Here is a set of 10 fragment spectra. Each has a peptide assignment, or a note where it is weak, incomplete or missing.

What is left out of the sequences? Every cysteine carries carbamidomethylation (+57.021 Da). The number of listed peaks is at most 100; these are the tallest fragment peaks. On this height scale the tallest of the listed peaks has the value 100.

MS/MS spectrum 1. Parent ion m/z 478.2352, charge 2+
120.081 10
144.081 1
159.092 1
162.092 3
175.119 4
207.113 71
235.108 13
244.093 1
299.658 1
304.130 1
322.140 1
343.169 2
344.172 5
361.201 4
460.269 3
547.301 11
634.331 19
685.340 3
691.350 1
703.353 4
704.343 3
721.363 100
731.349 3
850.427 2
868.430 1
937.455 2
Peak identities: 175.12 -> y1 | 361.20 -> y2 | 460.27 -> y3 | 547.30 -> y4 | 634.33 -> y5 | 721.36 -> y6 | 868.43 -> y7 | 235.11 -> b2 | 322.14 -> b3 | 344.17 -> y2-NH3 | 703.35 -> y6-H2O | 704.34 -> y6-NH3 | 850.43 -> y7-H2O | 304.13 -> b3-H2O | 207.11 -> a2 | 120.08 -> imm. F | 159.09 -> imm. W
Peptide: SFSSSVWR
Confidence: near certain
Next best: nothing close
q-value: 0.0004; Protein's organism: Trichoplusia ni; Precursor neutral mass: 954.456 Da; Stretches of unproven order: none

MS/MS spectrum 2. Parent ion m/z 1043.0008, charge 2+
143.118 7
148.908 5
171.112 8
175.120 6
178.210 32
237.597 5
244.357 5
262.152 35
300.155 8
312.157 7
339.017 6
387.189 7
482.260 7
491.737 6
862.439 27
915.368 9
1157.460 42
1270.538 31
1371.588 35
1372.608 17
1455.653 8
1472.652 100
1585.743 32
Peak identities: 175.12 -> y1 | 262.15 -> y2 | 915.37 -> y7 | 1157.46 -> y9 | 1270.54 -> y10 | 1371.59 -> y11 | 1472.65 -> y12 | 1585.74 -> y13 | 171.11 -> b2 | 300.16 -> b3 | 387.19 -> b4 | 482.26 -> b5-H2O | 143.12 -> a2
Peptide: GIESLLTTLNQCYTNDSR
Confidence: near certain
Next best: nothing close
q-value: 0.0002; Precursor neutral mass: 2083.987 Da; Stretches of unproven order: G1-I2, N10-Q11, C12-D16

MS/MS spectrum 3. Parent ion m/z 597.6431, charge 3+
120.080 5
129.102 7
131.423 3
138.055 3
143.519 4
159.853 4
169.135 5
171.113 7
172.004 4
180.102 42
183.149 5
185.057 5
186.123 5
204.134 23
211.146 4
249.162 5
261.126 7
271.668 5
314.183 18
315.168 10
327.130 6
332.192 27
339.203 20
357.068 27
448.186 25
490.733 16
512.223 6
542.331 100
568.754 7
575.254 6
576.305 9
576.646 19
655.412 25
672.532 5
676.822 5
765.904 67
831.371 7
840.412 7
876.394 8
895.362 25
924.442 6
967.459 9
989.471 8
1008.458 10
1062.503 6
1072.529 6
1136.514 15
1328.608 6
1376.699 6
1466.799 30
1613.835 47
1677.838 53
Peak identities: 204.13 -> y2 | 332.19 -> y3 | 542.33 -> y5 | 271.67 -> y5^2+ | 655.41 -> y6 | 765.90 -> y13^2+ | 1677.84 -> y14 | 261.13 -> b2 | 895.36 -> b7 | 448.19 -> b7^2+ | 1008.46 -> b8 | 1136.51 -> b9 | 568.75 -> b9^2+ | 129.10 -> y1-H2O | 186.12 -> y2-H2O | 314.18 -> y3-H2O | 315.17 -> y3-NH3 | 1466.80 -> y13-CH4SO | 1613.84 -> y14-CH4SO | 831.37 -> b7-CH4SO | 183.15 -> internal LP-CO | 211.15 -> internal LP | 339.20 -> internal QLP
Peptide: IM(ox)TDRDM(ox)IQLPIQGK
Confidence: near certain
Next best: nothing close
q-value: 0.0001; Protein's organism: Trichoplusia ni; Precursor neutral mass: 1789.907 Da; Stretches of unproven order: T3-M7, P11-I12, G14-K15

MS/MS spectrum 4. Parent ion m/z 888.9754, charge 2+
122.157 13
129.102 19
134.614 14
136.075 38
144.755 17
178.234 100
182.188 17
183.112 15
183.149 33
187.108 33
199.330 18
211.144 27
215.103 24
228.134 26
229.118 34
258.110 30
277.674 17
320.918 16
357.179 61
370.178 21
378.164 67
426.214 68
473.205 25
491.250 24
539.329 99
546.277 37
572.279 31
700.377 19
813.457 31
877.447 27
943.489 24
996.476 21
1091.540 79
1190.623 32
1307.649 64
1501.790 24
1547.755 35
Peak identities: 215.10 -> b2 | 378.16 -> b3 | 491.25 -> b4 | 1091.54 -> b9 | 546.28 -> b9^2+ | 1190.62 -> b10 | 229.12 -> y2-H2O | 357.18 -> y3-H2O | 187.11 -> a2 | 473.21 -> internal PEVM(ox) | 136.08 -> imm. Y
Peptide: DVYLKPEVM(ox)VLVQEV
Confidence: very likely
Next best: nothing close
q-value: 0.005; Protein's organism: Trichoplusia ni; Precursor neutral mass: 1775.936 Da; Stretches of unproven order: D1-V2, K5-M9, L11-V15

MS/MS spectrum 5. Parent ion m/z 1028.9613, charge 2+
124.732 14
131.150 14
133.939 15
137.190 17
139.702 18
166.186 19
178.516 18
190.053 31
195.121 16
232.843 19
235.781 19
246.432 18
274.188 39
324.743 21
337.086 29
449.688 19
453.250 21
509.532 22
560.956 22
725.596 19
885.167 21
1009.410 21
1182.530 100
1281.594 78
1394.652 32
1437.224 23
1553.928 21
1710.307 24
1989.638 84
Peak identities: 274.19 -> y2 | 1182.53 -> y10 | 1281.59 -> y11 | 1394.65 -> y12 | 190.05 -> b1 | 337.09 -> b2
Peptide: (ac)-M(ox)M(ox)PTQLVNQDNHANDVR
Confidence: very likely
Next best: nothing close
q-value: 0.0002; Precursor neutral mass: 2055.908 Da; Stretches of unproven order: P3-Q5, N8-D15, V16-R17

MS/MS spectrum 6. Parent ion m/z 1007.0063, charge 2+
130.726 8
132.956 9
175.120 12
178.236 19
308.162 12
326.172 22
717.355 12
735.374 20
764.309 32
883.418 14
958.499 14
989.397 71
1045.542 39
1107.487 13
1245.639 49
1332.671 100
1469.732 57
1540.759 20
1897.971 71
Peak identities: 175.12 -> y1 | 958.50 -> y8 | 1045.54 -> y9 | 1245.64 -> y11 | 1332.67 -> y12 | 1469.73 -> y13 | 735.37 -> y13^2+ | 1540.76 -> y14 | 1897.97 -> y17 | 326.17 -> b3 | 308.16 -> b3-H2O
Peptide: DPLFAHSTVSPSVDEQKR
Confidence: near certain
Next best: nothing close
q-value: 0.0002; Protein's organism: Trichoplusia ni; Precursor neutral mass: 2011.998 Da; Stretches of unproven order: P2-L3, T8-V9, P11-K17

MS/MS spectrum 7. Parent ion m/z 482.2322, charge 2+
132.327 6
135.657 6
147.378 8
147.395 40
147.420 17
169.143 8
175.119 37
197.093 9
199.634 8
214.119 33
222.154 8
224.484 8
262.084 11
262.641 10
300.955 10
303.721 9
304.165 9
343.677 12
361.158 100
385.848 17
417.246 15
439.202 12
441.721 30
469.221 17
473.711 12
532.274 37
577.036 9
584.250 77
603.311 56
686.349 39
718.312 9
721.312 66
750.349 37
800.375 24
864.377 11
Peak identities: 175.12 -> y1 | 304.17 -> y2 | 417.25 -> y3 | 532.27 -> y4 | 603.31 -> y5 | 750.35 -> y6 | 214.12 -> b2 | 361.16 -> b3 | 686.35 -> y6-CH4SO | 197.09 -> b2-NH3 | 262.08 -> internal NM(ox)
Peptide: VNM(ox)ADIER
Confidence: near certain
Next best: nothing close
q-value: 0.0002; Precursor neutral mass: 962.450 Da; Stretches of unproven order: V1-N2

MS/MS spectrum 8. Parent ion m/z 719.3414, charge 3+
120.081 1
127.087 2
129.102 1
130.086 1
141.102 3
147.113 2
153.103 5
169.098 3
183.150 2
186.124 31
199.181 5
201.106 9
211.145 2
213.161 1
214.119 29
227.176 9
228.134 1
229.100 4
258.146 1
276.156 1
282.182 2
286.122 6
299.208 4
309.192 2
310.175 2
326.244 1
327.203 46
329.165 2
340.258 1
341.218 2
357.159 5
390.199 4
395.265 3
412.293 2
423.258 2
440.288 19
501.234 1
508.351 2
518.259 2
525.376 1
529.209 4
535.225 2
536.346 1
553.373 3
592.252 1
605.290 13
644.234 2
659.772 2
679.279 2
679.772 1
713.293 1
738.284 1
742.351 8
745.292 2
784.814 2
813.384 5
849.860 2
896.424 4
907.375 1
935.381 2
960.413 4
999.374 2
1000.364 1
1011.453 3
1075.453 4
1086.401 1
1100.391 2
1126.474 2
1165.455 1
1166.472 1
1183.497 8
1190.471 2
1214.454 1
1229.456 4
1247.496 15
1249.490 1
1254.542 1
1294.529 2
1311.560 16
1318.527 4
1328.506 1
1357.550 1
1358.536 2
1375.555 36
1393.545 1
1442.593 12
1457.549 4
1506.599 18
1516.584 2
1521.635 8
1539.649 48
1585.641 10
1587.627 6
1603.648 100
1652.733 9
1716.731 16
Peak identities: 147.11 -> y1 | 276.16 -> y2 | 390.20 -> y3 | 518.26 -> y4 | 605.29 -> y5 | 742.35 -> y6 | 813.38 -> y7 | 960.41 -> y8 | 1075.45 -> y9 | 1190.47 -> y10 | 1247.50 -> y11 | 1318.53 -> y12 | 659.77 -> y12^2+ | 1375.56 -> y13 | 1506.60 -> y14 | 1603.65 -> y15 | 1716.73 -> y16 | 214.12 -> b2 | 327.20 -> b3 | 440.29 -> b4 | 553.37 -> b5 | 129.10 -> y1-H2O | 130.09 -> y1-NH3 | 258.15 -> y2-H2O | 501.23 -> y4-NH3 | 896.42 -> y8-CH4SO | 1011.45 -> y9-CH4SO | 1126.47 -> y10-CH4SO | 1183.50 -> y11-CH4SO | 1254.54 -> y12-CH4SO | 1311.56 -> y13-CH4SO | 1357.55 -> y13-H2O | 1358.54 -> y13-NH3 | 679.28 -> y13-H2O^2+ | 679.77 -> y13-NH3^2+ | 1442.59 -> y14-CH4SO | 745.29 -> y14-NH3^2+ | 1539.65 -> y15-CH4SO | 1585.64 -> y15-H2O | 1652.73 -> y16-CH4SO | 849.86 -> y16-H2O^2+ | 309.19 -> b3-H2O | 310.18 -> b3-NH3 | 423.26 -> b4-NH3 | 536.35 -> b5-NH3 | 186.12 -> a2 | 299.21 -> a3 | 412.29 -> a4 | 525.38 -> a5 | 183.15 -> internal LP-CO | 199.18 -> internal LL-CO | 201.11 -> internal PM-CO | 211.15 -> internal LP | 213.16 -> internal VL | 227.18 -> internal LL | 229.10 -> internal PM | 286.12 -> internal PMG | 326.24 -> internal VLL | 340.26 -> internal LLL | 357.16 -> internal PMGA | 529.21 -> internal PMGAGD
Peptide: NVLLLPMGAGDDM(ox)AHSQNEK
Confidence: near certain
Next best: nothing close
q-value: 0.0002; Precursor neutral mass: 2155.002 Da; Stretches of unproven order: N1-V2

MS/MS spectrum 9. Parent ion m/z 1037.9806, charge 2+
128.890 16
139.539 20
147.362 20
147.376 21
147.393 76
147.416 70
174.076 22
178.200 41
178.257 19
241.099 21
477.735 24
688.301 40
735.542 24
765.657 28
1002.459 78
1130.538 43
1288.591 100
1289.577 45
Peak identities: 1288.59 -> y16 | 688.30 -> b7 | 1002.46 -> b11 | 1130.54 -> b13
Peptide: (pyro)-QSPAPSHVSAGAGPAASEGGGSGR
Confidence: toss-up
Next best: nothing close
Precursor neutral mass: 2073.947 Da

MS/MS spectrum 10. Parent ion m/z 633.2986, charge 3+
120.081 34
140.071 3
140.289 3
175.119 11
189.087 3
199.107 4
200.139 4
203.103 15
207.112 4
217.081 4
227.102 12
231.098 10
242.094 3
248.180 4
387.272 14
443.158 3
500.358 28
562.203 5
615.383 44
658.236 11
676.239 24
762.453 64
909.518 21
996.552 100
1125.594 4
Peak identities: 175.12 -> y1 | 387.27 -> y3 | 500.36 -> y4 | 615.38 -> y5 | 762.45 -> y6 | 909.52 -> y7 | 996.55 -> y8 | 1125.59 -> y9 | 231.10 -> b2 | 562.20 -> b5 | 676.24 -> b6 | 658.24 -> b6-H2O | 203.10 -> a2 | 189.09 -> internal ES-CO | 199.11 -> internal PE-CO | 217.08 -> internal ES | 227.10 -> internal PE | 120.08 -> imm. F
Peptide: TESEDNPESFFDLVIR
Confidence: toss-up
Next best: TESEDNPESFFDLVLR - toss-up
Precursor neutral mass: 1896.874 Da

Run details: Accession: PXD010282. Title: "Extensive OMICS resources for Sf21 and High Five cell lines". Organisms in this study: Spodoptera frugiperda and Trichoplusia ni. The digest was prepared with trypsin. Fragment peaks have been charge-reduced to 1+ wherever their charge could be determined.